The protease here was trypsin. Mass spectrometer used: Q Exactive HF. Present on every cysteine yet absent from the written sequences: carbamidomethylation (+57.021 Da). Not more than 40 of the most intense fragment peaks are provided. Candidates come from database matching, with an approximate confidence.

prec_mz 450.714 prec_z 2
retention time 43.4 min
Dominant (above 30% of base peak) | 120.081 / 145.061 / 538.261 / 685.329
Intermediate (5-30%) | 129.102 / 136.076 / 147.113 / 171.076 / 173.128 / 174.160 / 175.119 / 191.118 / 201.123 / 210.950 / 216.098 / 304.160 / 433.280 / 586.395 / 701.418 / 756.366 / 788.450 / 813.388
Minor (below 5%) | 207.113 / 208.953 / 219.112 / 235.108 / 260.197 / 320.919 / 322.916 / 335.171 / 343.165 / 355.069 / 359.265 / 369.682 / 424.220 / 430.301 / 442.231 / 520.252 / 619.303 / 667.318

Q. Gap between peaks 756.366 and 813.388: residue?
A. Delta = 57.022; match: glycine (G) (residue mass 57.021).

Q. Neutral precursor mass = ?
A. (m/z − 1.00728) × 2 = 899.413 Da.

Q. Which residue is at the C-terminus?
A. R, that is, arginine.

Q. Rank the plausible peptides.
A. SGAFSFER (prob. 99%)

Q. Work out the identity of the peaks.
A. 538.261 -> y4, 685.329 -> y5, 145.061 -> b2, 120.081 -> imm. F, 216.098 -> b3, 756.366 -> y6, 175.119 -> y1, 813.388 -> y7, 191.118 -> internal AF-CO, 304.160 -> y2, 667.318 -> y5-H2O, 235.108 -> internal FS, 343.165 -> y5²⁺, 207.113 -> internal FS-CO, 219.112 -> internal AF, 520.252 -> y4-H2O, 369.682 -> y6-H2O²⁺

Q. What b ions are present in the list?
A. b2 and b3.